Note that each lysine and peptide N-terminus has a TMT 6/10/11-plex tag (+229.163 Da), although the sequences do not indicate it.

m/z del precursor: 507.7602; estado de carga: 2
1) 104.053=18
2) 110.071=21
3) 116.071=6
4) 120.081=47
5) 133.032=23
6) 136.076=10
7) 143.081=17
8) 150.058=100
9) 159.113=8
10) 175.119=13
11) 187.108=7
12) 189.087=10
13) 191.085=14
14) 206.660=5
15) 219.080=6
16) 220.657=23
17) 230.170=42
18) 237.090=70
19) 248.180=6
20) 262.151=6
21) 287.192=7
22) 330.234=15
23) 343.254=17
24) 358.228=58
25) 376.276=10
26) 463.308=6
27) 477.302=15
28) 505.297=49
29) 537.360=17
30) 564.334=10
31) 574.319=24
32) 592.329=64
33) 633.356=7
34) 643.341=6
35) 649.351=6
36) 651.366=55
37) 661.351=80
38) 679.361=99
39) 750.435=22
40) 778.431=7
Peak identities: 150.058 y1, 237.090 y2, 287.192 b1, 358.228 b2, 505.297 b3, 592.329 b4, 679.361 b5, 778.431 b6, 219.080 y2-H2O, 574.319 b4-H2O, 661.351 b5-H2O, 330.234 a2, 477.302 a3, 564.334 a4, 651.366 a5, 750.435 a6, 159.113 internal SV-CO, 187.108 internal SV, 104.053 Imm-M, 120.081 Imm-F, 230.170 whole tag
Interpretation: GAFSSVSM
Certainty: 0.99
Not ruled out: none in contention
Formula: C41[13C]4H72N9[15N]O14S
Bond coverage: 7 of 7
Protein: Keratin, type II cytoskeletal 4 (KRT4, P19013)
Residues: 28-35
Specificity: one end was not made by the enzyme
Order not fixed by the main ion series: none

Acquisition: Material from Homo sapiens was analysed. Experimental condition: material: esophageal biopsy; multiplexed: Barrett's esophagus, paired adjacent normal and non-Barrett's control biopsies. Protease: trypsin. Acquired on Q Exactive HF-X. Note that fragments of known charge are reported as if singly charged.